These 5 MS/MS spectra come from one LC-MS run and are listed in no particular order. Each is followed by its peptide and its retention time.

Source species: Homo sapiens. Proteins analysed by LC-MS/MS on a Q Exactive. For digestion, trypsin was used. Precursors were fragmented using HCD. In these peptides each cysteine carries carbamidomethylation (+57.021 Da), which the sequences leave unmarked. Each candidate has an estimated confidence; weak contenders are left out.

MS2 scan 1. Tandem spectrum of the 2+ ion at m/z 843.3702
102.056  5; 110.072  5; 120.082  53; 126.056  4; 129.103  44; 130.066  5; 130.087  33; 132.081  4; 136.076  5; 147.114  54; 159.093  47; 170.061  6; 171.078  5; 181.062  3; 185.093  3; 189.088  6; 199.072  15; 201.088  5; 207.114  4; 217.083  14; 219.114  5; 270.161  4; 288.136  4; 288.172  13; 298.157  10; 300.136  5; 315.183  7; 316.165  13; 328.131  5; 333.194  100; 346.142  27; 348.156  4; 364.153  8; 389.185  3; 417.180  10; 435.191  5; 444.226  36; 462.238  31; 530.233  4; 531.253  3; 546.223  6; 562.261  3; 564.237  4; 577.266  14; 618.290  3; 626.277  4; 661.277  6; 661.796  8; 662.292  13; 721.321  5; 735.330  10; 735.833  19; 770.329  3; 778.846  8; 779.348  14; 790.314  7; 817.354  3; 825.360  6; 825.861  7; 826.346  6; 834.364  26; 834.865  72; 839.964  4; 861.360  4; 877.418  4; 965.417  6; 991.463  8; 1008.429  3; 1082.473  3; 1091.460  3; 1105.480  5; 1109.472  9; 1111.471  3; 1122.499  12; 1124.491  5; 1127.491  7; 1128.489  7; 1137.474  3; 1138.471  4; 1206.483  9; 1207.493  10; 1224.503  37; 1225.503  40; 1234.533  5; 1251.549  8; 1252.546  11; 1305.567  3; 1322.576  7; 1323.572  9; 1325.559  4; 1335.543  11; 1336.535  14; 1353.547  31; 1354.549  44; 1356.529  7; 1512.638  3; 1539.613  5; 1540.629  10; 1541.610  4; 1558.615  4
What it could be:
1. ESFAEMNRGSN[+0.9840]EWK (confident, 99%)
Ion assignments:
- 333.194: y2
- 834.865: parent-NH3++
- 147.114: y1
- 120.082: imm F
- 159.093: imm W
- 1354.549: b12 isotope
- 129.103: y1-H2O
- 1225.503: b11 isotope
- 1224.503: b11
- 444.226: y3-H2O
- 130.087: y1-NH3
- 462.238: y3
- 1353.547: b12
- 346.142: b3-H2O
- 834.364: parent-H2O++
- 199.072: b2-H2O
- 779.348: y13++ isotope
- 217.083: b2
- 577.266: y4
- 316.165: y2-NH3
- 1122.499: y9
- 1252.546: y10 isotope
- 1335.543: b12-H2O
- 735.330: y12++
- 417.180: b4-H2O
- 1207.493: b11-H2O isotope
- 1206.483: b11-H2O
- 1109.472: b10
- 1323.572: y11 isotope
- 1251.549: y10
- 364.153: b3
- 778.846: y13++
- 991.463: y8
- 661.796: y11++
- 315.183: y2-H2O
- 1322.576: y11
- 546.223: b5-H2O
- 965.417: b8
- 189.088: a2
- 102.056: a1
- 201.088: internal AE
- 1105.480: y9-NH3
- 721.321: y6
- 435.191: b4
- 1234.533: y10-NH3
- 1539.613: b13
- 219.114: internal FA
- 877.418: y7
- 626.277: y10++
- 348.156: internal FAE
- 564.237: b5
- 770.329: y13-NH3++
- 1091.460: b10-H2O
- 1305.567: y11-NH3
Retention time: 73.9 min

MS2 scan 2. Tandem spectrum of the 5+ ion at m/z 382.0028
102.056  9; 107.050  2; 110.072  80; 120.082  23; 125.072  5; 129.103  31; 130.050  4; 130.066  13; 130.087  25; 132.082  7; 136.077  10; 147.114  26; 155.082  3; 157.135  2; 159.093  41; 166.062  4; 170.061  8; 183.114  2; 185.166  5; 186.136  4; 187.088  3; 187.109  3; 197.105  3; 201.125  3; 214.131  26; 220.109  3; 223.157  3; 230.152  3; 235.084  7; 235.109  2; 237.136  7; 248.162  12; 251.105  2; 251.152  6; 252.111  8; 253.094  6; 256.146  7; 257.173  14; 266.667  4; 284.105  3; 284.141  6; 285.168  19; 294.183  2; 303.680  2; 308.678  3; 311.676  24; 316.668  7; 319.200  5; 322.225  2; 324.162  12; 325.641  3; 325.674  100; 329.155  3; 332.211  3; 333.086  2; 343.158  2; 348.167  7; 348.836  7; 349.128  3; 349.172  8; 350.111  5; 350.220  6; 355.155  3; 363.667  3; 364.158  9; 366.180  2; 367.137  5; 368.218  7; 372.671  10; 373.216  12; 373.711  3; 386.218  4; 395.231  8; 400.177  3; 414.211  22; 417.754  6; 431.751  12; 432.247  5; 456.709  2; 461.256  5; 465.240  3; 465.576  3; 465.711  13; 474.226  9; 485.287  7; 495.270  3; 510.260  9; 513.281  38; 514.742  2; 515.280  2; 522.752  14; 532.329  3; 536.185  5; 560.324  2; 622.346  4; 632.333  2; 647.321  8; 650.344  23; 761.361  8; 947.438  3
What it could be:
1. RGAEVHLVPWNHDFTK (confident, 99%)
Ion assignments:
- 325.674: b6++
- 110.072: imm H
- 159.093: imm W
- 513.281: b5
- 129.103: y1-H2O
- 147.114: y1
- 214.131: b2
- 130.087: y1-NH3
- 120.082: imm F
- 650.344: b6
- 414.211: b4
- 285.168: b3
- 522.752: y8++
- 257.173: a3
- 465.711: y7-NH3++
- 324.162: y5++
- 431.751: b8++
- 248.162: y2
- 372.671: y6-NH3++
- 474.226: y7++
- 102.056: imm E
- 510.260: y4
- 252.111: internal NH
- 395.231: y3
- 647.321: y5
- 349.172: y8+++ isotope
- 761.361: y6
- 348.836: y8+++
- 348.167: internal EVH-H2O
- 256.146: internal PW-CO
- 485.287: a5
- 316.668: b6-H2O++
- 237.136: internal VH
- 350.220: internal VHL
- 284.141: internal PW
- 253.094: internal HD
- 251.152: internal HL
- 367.137: internal NHD
- 386.218: a4
- 186.136: a2
- 622.346: a6
- 495.270: b5-H2O
- 230.152: y2-H2O
- 223.157: internal HL-CO
- 947.438: y7
- 197.105: b2-NH3
- 465.576: y11+++ isotope
- 465.240: y11+++
- 632.333: b6-H2O
- 366.180: internal EVH
Retention time: 85.1 min

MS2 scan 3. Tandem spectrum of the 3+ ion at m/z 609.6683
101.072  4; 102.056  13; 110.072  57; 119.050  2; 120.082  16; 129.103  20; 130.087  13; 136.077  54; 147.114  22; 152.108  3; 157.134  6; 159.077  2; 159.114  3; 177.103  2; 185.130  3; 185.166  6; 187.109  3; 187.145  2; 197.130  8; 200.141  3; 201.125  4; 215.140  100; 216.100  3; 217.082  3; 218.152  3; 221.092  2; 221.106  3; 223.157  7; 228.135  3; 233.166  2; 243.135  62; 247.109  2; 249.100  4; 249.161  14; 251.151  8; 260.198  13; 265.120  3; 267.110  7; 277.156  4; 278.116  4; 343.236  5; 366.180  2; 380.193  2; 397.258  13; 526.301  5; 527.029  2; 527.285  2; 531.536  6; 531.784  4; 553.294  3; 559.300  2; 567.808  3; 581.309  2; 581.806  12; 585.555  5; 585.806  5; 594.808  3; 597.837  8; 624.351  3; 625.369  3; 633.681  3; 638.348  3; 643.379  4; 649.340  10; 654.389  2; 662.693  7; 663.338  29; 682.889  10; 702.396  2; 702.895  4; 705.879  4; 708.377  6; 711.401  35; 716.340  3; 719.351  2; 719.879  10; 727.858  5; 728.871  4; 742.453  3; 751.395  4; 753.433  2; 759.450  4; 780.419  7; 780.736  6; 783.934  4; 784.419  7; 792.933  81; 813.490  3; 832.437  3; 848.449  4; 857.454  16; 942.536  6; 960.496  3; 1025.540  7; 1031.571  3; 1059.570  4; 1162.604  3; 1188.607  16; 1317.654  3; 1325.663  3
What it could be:
1. LEYGGLGREVQVEHIK (confident, 99%)
Ion assignments:
- 215.140: a2
- 792.933: y14++
- 243.135: b2
- 110.072: imm H
- 136.077: imm Y
- 711.401: y13++
- 147.114: y1
- 129.103: y1-H2O
- 857.454: y15++
- 102.056: imm E
- 397.258: y3
- 130.087: y1-NH3
- 260.198: y2
- 682.889: y12++
- 251.151: internal HI
- 597.837: y10++
- 267.110: internal EH
- 223.157: internal HI-CO
- 784.419: y14-NH3++
- 526.301: y4
- 101.072: imm Q
- 848.449: y15-H2O++
- 249.100: internal EH-H2O
- 278.116: internal YGG
- 702.895: y13-H2O++ isotope
- 783.934: y14-H2O++
- 625.369: y5
- 832.437: b15-NH3++
- 200.141: internal VQ-CO
- 228.135: internal VQ
- 366.180: internal VEH
- 221.092: internal YG
- 753.433: y6
- 380.193: internal EHI
- 702.396: y13-H2O++
Retention time: 85.7 min

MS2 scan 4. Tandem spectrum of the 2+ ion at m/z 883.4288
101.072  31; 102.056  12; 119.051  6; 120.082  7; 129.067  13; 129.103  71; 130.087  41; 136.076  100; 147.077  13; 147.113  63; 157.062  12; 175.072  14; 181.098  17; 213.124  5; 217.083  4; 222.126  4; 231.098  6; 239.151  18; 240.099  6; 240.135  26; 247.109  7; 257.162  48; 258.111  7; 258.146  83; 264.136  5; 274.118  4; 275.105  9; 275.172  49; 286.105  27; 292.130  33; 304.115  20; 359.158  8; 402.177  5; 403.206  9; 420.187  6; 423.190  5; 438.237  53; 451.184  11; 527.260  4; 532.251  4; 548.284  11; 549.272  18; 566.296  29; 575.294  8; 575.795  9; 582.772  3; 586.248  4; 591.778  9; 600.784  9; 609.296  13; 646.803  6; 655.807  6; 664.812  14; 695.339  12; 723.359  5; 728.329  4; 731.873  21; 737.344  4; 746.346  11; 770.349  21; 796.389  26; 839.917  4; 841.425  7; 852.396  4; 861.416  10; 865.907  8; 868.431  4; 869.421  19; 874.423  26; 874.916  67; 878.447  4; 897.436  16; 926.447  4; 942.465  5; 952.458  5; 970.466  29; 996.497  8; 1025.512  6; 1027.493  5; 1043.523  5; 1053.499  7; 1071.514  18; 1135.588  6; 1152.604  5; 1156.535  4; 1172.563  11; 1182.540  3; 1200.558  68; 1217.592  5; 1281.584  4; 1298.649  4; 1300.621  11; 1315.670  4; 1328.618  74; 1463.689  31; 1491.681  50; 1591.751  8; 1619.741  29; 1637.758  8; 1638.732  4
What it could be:
1. SSEFYRVTTEQYQK (confident, 99%)
Ion assignments:
- 136.076: imm Y
- 258.146: y2-NH3
- 1328.618: b11
- 129.103: y1-H2O
- 1200.558: b10
- 874.916: parent-NH3++
- 147.113: y1
- 438.237: y3
- 1491.681: b12
- 275.172: y2
- 257.162: y2-H2O
- 130.087: y1-NH3
- 292.130: internal QY
- 1463.689: a12
- 101.072: imm Q
- 1619.741: b13
- 566.296: y4
- 970.466: b8
- 286.105: b3-H2O
- 796.389: y6
- 874.423: parent-H2O++
- 731.873: y11++
- 770.349: b6
- 304.115: b3
- 869.421: b7
- 1071.514: b9
- 549.272: y4-NH3
- 897.436: y7
- 664.812: b11++
- 175.072: b2
- 147.077: a2
- 102.056: imm E
- 157.062: b2-H2O
- 695.339: y5
- 1172.563: a10
- 1300.621: a11
- 548.284: y4-H2O
- 451.184: b4
- 746.346: b12++
- 591.778: b10-H2O++
- 600.784: b10++
- 1591.751: a13
- 359.158: internal TEQ
- 996.497: y8
- 258.111: internal EQ
- 1053.499: b9-H2O
- 120.082: imm F
- 841.425: a7
- 240.099: internal EQ-H2O
- 231.098: internal TE
- 655.807: b11-H2O++
- 420.187: internal QYQ
- 1135.588: y9-NH3
- 264.136: internal QY-CO
- 1152.604: y9
- 1043.523: a9
- 942.465: a8
- 423.190: a4
- 952.458: b8-H2O
- 723.359: y11-NH3++
- 737.344: b12-H2O++
- 1298.649: y10-NH3
- 1315.670: y10
- 852.396: b7-NH3
- 839.917: y13++
- 527.260: b9-H2O++
- 217.083: internal SE
- 1182.540: b10-H2O
Retention time: 69.1 min

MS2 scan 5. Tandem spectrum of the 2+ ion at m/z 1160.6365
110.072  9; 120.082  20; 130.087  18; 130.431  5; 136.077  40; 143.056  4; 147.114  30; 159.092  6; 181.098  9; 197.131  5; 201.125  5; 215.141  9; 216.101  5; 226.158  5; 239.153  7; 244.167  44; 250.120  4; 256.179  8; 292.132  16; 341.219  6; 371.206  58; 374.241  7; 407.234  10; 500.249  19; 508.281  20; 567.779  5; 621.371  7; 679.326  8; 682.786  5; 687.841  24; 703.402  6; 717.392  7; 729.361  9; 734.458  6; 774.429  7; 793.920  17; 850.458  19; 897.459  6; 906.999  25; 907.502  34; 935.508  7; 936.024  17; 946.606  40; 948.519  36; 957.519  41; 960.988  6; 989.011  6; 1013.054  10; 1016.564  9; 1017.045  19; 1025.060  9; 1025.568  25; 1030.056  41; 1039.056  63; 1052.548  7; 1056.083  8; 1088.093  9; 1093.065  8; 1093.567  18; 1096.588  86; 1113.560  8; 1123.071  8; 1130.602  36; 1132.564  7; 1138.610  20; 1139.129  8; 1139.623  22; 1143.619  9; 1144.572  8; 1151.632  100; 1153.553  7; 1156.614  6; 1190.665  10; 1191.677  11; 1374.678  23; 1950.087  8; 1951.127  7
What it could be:
1. VRDEFVIRDEDVIILTYPK (confident, 99%)
Ion assignments:
- 1151.632: parent-H2O++
- 1039.056: b17++
- 371.206: b3
- 244.167: y2
- 957.519: b16++
- 1030.056: b17-H2O++
- 136.077: imm Y
- 946.606: y8
- 1130.602: b9
- 948.519: b16-H2O++
- 907.502: b15++ isotope
- 147.114: y1
- 906.999: b15++
- 687.841: b11++
- 1374.678: b11
- 508.281: y4
- 120.082: imm F
- 500.249: b4
- 850.458: b14++
- 130.087: y1-NH3
- 793.920: b13++
- 1191.677: y10 isotope
- 1190.665: y10
- 407.234: y3
- 215.141: internal LT
- 729.361: b6-NH3
- 256.179: b2
- 1950.087: y16
- 1113.560: b9-NH3
- 679.326: b11-NH3++
- 621.371: y5
- 239.153: b2-NH3
- 734.458: y6
- 197.131: internal LT-H2O
- 226.158: y2-H2O
Retention time: 149.5 min